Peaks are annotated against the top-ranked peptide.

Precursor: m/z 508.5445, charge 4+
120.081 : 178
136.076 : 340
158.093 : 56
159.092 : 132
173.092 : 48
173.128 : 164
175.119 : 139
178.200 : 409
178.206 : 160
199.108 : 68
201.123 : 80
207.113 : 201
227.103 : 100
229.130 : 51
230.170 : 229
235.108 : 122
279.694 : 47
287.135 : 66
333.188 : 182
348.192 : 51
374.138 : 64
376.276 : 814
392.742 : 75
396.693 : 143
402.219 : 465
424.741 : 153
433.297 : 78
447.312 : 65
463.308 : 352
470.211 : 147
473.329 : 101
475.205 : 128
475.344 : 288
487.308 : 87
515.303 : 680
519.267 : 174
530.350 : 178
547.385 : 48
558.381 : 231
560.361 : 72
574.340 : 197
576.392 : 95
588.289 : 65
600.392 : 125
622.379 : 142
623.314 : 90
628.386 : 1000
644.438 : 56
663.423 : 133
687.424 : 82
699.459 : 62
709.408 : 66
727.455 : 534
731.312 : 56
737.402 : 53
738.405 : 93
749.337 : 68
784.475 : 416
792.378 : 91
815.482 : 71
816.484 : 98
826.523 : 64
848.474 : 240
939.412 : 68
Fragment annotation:
m/z 376.276: y1 +K(+229.16)
m/z 475.344: y2 +V
m/z 622.379: y3 +M(+15.99)
m/z 848.474: y5 +PE
m/z 424.741: y5^2
m/z 815.482: y13^2
m/z 402.219: b2 +(+229.16)-GD
m/z 515.303: b3 +I
m/z 628.386: b4 +L
m/z 727.455: b5 +V
m/z 826.523: b6 +V
m/z 558.381: y3-CH4SO
m/z 687.424: y4-CH4SO
m/z 784.475: y5-CH4SO
m/z 392.742: y5-CH4SO^2
m/z 487.308: a3
m/z 600.392: a4
m/z 699.459: a5
m/z 173.092: AT internal
m/z 199.108: PE-CO internal
m/z 227.103: PE internal
m/z 287.135: TGQ internal
m/z 374.138: PEM(+15.99) internal
m/z 230.170: whole tag
Sequences that fit: {"(+229.16)-GDILVVATGQPEM(+15.99)VK(+229.16)": "secure"}
Modified residues: a TMT 6/10/11-plex tag on the N-terminus, oxidation on M13 and a TMT 6/10/11-plex tag on K15 | Intensity explained: 55% | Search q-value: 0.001 | Protein's organism: Mus musculus | Observed mass: 2030.149 Da | Order not fixed by the main ion series: G1-D2, A7-Q10, P11-E12

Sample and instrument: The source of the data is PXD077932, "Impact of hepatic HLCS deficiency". The sample is from Mus musculus. Digestion protease: trypsin. The instrument was Orbitrap Fusion Lumos, and the fragmentation method was HCD.